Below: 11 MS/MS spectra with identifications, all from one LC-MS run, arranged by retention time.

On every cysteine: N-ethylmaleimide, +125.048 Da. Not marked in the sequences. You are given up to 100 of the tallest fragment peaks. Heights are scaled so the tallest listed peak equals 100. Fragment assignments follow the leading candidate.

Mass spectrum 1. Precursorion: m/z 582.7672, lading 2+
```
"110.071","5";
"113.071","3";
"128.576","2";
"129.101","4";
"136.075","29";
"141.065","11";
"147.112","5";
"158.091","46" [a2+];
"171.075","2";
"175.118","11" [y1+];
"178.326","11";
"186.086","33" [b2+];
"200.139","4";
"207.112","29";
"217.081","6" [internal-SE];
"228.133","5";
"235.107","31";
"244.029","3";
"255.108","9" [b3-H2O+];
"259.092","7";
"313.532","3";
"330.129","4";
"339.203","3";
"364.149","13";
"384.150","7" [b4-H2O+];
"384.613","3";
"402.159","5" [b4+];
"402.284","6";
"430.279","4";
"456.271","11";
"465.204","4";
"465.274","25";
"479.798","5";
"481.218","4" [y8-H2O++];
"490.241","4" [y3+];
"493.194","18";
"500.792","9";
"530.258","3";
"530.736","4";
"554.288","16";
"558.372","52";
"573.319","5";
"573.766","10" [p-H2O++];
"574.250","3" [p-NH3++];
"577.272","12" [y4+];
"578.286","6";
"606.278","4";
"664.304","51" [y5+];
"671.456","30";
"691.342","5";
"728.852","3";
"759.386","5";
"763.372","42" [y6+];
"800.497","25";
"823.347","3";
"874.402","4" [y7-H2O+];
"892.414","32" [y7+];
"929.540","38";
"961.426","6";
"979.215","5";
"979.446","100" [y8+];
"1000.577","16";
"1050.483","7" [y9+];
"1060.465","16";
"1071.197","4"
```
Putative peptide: NASEVSSWER, 99%
Modified residues: none
Calculated mass: 1163.5207 Da
Error: -0.7 ppm
Explained intensity: 43%
Source protein: Malic enzyme (FGENESH: predicted gene_5.140, A0A0K3CAF6)
Position in protein: 423-432
Taxon: Rhodotorula toruloides

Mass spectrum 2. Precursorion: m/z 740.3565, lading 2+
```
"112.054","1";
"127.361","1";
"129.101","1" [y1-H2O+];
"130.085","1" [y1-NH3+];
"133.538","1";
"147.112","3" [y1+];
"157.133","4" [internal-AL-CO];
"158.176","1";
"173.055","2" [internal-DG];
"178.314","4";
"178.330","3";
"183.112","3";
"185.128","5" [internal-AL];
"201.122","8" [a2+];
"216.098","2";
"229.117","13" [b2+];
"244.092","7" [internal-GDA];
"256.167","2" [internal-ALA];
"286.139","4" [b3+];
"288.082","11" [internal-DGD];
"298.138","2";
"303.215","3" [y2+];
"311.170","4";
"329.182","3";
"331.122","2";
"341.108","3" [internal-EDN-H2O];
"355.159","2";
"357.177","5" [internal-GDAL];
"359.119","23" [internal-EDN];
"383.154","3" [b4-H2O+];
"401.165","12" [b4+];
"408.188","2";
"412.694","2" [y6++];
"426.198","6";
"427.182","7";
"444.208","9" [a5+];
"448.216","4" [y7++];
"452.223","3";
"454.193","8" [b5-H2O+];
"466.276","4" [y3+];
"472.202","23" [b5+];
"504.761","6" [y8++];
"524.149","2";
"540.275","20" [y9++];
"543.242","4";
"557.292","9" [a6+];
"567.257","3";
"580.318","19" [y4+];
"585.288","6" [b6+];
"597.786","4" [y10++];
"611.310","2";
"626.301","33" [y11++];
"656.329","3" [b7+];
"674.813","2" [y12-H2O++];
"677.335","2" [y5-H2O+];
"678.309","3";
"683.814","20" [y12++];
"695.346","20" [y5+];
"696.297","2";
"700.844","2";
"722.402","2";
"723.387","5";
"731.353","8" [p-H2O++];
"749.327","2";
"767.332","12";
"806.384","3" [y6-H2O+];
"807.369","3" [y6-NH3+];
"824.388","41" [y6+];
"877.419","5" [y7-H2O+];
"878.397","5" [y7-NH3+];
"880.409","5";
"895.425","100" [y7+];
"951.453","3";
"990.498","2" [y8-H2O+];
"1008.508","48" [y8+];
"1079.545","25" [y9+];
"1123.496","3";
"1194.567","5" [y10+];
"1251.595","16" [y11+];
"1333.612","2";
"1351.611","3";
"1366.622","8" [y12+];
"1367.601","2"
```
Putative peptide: LDGDALAEDNYRK, 99%
Modified residues: none
Calculated mass: 1478.7001 Da
Error: -1.1 ppm
Explained intensity: 84%

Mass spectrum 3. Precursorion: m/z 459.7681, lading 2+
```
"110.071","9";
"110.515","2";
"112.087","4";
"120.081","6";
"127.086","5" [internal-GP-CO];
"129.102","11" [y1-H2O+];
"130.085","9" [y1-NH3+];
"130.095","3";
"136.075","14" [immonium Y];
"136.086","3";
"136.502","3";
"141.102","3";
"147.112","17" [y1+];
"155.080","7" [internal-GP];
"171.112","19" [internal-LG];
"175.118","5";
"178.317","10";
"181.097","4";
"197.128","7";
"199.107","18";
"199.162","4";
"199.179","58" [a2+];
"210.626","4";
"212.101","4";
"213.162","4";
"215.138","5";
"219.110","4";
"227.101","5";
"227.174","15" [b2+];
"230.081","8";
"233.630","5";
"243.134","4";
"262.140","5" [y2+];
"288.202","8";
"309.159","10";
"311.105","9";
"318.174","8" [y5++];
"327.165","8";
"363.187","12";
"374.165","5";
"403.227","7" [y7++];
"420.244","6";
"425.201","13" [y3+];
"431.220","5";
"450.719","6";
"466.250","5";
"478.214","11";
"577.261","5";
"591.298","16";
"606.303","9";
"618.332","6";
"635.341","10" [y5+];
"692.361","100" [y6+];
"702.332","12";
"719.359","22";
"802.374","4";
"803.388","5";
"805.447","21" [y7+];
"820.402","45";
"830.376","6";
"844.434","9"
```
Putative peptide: LLGPIYDK, 98%
Modified residues: none
Calculated mass: 917.5222 Da
Error: -0.6 ppm
Explained intensity: 48%

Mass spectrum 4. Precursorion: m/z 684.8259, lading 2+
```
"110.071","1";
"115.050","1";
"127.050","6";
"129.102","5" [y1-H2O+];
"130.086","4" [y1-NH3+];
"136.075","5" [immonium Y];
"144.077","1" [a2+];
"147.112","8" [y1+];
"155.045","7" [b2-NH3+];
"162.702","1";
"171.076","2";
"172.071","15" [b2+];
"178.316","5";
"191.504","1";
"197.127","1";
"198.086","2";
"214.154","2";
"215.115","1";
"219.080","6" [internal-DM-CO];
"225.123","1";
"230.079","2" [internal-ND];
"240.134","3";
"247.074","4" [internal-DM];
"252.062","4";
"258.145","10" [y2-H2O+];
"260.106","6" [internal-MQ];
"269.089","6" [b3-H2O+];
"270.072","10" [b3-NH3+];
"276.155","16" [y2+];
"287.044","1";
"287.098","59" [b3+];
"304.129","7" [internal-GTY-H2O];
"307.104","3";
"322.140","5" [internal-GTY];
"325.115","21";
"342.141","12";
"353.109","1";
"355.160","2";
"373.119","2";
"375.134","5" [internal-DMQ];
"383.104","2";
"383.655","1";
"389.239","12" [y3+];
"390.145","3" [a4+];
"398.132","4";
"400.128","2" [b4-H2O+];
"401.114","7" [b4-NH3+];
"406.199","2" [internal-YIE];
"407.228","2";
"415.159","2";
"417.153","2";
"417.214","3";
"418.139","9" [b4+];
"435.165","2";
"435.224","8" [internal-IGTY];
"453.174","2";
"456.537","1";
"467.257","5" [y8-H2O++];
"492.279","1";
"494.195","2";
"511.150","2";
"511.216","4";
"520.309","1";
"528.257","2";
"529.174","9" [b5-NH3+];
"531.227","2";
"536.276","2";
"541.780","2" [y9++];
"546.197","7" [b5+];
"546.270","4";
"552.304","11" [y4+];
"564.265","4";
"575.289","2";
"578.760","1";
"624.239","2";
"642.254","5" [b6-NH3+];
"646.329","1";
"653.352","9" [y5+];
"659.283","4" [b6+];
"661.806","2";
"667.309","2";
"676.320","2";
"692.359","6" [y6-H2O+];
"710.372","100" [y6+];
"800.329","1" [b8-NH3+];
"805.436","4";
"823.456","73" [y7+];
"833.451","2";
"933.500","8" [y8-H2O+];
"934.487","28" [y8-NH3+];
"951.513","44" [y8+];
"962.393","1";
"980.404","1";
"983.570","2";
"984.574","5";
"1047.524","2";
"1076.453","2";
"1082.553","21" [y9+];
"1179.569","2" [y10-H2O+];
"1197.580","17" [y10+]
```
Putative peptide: GNDMQIGTYIEK, 98%
Modified residues: none
Calculated mass: 1367.6391 Da
Error: -1.4 ppm
Explained intensity: 79%

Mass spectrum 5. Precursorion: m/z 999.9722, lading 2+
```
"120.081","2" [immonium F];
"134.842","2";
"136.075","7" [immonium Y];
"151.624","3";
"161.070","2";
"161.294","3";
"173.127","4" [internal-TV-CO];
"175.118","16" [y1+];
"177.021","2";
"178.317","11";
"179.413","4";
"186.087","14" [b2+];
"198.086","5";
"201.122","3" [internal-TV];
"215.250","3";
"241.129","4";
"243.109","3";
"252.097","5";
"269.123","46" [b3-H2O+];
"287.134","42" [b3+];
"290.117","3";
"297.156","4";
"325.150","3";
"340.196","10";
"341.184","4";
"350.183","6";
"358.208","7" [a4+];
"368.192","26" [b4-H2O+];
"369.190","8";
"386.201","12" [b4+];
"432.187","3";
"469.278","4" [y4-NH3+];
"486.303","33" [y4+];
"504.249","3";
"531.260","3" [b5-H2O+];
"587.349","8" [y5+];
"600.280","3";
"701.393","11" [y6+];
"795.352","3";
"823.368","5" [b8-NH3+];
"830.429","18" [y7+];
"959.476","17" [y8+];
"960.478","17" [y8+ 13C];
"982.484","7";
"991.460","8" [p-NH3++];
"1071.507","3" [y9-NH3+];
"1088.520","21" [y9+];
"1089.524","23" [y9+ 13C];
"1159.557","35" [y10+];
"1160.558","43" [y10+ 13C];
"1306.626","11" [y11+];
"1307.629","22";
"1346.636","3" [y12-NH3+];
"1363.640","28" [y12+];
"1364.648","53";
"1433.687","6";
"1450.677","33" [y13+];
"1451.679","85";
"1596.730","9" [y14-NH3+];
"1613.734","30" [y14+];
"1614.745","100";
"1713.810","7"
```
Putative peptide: ANTVYSGFAEEENTPTIR, 99%
Modified residues: none
Calculated mass: 1997.9330 Da
Error: -1.6 ppm
Explained intensity: 59%

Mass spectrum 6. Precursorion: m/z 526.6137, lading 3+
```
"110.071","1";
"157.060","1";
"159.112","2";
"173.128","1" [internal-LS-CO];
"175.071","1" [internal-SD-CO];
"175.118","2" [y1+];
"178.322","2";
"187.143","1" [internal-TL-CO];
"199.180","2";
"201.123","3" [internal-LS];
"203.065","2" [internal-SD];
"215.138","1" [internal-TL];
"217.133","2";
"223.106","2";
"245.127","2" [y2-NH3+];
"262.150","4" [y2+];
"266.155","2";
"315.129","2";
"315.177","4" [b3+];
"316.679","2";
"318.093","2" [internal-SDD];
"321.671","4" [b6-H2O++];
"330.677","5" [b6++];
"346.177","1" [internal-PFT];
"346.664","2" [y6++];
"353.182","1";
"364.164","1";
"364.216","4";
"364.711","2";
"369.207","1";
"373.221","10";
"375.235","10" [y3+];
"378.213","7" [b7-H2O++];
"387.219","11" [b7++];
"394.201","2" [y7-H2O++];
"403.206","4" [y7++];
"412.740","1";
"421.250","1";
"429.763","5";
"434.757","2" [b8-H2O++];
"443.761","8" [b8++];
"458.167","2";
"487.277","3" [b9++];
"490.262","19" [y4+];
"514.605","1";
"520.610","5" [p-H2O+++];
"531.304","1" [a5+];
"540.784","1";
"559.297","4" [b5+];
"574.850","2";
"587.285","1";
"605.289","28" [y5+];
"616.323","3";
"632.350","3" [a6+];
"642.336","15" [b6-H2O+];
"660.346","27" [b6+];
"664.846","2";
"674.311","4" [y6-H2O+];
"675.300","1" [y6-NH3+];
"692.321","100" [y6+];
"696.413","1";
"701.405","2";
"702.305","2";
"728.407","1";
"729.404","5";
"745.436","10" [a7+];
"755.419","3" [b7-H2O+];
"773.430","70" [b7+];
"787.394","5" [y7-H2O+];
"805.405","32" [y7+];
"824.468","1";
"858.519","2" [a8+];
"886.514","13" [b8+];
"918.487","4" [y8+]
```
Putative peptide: TGRPFTLLSDDLSR, 99%
Modified residues: none
Calculated mass: 1576.8209 Da
Error: -1.0 ppm
Explained intensity: 86%

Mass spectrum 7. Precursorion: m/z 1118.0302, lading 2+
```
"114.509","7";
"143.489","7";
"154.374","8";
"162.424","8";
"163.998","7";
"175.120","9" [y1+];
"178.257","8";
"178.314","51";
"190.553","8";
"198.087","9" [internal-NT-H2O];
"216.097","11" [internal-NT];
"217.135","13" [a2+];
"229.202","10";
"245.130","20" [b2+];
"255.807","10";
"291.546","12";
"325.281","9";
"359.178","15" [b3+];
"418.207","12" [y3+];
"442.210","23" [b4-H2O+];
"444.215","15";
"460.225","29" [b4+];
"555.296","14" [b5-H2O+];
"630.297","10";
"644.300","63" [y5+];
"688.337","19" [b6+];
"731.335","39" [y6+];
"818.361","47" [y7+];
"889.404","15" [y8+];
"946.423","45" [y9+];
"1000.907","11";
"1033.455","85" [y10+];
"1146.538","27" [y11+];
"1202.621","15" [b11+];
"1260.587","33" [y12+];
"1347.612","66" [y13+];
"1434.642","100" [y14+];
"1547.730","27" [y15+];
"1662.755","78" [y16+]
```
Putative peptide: MLNTIDLSSNLSGASSPEQDR, 99%
Modified residues: none
Calculated mass: 2234.0485 Da
Error: -1.2 ppm
Explained intensity: 82%
Source protein: Oxidoreductase (FGENESH: predicted gene_3.359, A0A0K3CBN1)
Position in protein: 1-21
Taxon: Rhodotorula toruloides

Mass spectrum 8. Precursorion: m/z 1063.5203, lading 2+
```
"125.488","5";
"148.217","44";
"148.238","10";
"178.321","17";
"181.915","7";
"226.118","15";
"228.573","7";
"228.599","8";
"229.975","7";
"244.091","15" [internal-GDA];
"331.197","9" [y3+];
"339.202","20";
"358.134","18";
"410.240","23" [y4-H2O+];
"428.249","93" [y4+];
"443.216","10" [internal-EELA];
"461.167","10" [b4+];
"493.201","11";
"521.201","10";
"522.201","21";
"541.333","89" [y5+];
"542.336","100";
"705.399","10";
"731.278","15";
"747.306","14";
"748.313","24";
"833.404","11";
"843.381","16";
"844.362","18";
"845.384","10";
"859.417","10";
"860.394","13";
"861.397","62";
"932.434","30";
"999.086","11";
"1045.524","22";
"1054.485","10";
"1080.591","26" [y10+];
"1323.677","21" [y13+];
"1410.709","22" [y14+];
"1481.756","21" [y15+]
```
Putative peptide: AMEELAASGDAPELAELPPSK, 90%
Modified residues: none
Calculated mass: 2125.0249 Da
Error: +0.5 ppm
Explained intensity: 37%

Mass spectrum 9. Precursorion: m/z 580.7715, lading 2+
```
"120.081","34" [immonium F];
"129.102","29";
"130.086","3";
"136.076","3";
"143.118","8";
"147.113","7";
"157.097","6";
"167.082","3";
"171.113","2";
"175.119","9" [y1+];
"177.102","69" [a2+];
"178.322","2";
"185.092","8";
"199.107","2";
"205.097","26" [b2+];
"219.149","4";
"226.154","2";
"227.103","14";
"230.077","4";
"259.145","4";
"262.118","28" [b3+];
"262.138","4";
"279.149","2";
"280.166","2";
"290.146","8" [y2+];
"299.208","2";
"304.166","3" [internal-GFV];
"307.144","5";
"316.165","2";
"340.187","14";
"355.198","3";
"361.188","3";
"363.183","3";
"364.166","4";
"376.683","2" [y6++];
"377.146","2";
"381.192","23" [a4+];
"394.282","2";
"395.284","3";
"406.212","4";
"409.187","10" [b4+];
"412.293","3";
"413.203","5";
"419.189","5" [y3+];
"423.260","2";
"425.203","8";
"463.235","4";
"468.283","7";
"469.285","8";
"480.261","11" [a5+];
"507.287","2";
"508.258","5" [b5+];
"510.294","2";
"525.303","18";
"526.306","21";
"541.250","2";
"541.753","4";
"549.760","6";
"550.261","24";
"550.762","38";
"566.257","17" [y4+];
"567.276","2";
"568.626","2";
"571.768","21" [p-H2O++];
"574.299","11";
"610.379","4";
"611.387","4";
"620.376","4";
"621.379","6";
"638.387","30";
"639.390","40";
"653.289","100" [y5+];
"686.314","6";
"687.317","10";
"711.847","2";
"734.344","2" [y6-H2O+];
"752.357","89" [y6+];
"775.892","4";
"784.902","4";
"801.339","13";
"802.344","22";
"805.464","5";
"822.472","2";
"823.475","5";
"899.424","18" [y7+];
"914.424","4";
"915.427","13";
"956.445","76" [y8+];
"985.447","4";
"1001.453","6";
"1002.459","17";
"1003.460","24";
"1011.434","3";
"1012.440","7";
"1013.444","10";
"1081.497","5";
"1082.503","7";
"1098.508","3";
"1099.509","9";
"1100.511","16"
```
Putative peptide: GFGFVSFEDR, 99%
Modified residues: none
Calculated mass: 1159.5298 Da
Error: -1.2 ppm
Explained intensity: 47%
Source protein: Eukaryotic translation initiation factor 3 subunit G (TIF35, A0A061ADG0)
Position in protein: 249-258
Taxon: Rhodotorula toruloides
Probably mixed in: GLKPEIPSLDNFYDK [z=3] - y1+ (147.113), b2+ (171.113), y2+ (262.138), b3+ (299.208), y3+ (425.203), b5+ (525.303), b6+ (638.387), y5+ (686.314), y6+ (801.339), b8+ (822.472), y7+ (914.424), y8+ (1001.453), y9+ (1098.508)

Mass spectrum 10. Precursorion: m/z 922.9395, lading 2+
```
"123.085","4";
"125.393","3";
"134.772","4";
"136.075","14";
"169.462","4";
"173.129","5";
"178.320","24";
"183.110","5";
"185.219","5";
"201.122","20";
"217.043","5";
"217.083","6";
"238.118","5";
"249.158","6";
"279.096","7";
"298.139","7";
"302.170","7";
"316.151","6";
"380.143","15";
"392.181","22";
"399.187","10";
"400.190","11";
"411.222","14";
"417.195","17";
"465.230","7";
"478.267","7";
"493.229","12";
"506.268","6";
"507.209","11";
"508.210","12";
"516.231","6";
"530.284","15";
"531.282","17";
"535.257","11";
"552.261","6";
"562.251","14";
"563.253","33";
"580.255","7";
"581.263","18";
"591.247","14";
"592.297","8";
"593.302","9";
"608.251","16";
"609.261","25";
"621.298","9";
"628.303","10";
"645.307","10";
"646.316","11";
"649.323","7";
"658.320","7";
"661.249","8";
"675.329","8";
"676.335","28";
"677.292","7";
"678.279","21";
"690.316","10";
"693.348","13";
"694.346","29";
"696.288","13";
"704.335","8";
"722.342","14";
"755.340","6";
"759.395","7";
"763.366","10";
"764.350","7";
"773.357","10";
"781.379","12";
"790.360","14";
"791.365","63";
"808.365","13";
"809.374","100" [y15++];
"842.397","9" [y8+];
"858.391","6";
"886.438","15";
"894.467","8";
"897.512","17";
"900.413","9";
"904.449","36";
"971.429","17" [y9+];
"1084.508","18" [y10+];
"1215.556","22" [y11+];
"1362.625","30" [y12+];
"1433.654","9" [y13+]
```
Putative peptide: VGAPSAFMIESTFADSSK, 90%
Modified residues: none
Calculated mass: 1843.8662 Da
Error: -1.0 ppm
Explained intensity: 18%

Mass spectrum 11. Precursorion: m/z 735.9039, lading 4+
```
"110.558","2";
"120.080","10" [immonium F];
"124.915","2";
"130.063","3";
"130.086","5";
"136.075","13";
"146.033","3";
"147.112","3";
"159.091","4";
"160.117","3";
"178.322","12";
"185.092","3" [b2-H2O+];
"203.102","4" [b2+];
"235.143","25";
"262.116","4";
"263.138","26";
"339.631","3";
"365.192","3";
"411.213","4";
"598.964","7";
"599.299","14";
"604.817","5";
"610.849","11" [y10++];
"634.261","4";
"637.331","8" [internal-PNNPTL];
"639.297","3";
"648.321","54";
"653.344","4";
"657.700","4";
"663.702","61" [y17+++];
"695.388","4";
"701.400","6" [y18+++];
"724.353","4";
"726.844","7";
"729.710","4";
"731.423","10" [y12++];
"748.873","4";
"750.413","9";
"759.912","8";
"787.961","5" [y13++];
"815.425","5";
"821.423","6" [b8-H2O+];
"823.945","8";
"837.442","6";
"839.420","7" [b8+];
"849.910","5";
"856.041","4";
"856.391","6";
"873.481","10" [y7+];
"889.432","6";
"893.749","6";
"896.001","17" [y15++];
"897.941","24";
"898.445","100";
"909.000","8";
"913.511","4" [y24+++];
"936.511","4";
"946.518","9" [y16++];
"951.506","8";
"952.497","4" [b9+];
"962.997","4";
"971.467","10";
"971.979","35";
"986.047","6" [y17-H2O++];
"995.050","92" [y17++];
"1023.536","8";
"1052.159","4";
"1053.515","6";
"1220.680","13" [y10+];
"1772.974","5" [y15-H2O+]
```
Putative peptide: TTPNNPTLIPTSELLQPHISHTFLIR, 90%
Modified residues: none
Calculated mass: 2939.5869 Da
Error: -0.1 ppm
Explained intensity: 36%
Probably mixed in: VYFPSDANTSVSVIAHCLR [z=3] - b2+ (263.138), y5+ (724.353), y6+ (837.442), y7+ (936.511), y8+ (1023.536)

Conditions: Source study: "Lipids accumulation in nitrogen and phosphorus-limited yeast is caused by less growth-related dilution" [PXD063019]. The study's record names Yarrowia lipolytica and Rhodotorula toruloides. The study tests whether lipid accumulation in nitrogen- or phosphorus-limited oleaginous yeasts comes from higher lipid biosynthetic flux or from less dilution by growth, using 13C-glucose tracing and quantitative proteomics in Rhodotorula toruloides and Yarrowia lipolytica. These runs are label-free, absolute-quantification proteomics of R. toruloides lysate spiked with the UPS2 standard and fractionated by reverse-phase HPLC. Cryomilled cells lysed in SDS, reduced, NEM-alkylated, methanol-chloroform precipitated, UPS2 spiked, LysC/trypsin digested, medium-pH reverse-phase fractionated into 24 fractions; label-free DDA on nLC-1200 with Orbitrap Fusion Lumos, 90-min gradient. Proteins were digested with trypsin. The experiment used HCD for fragmentation.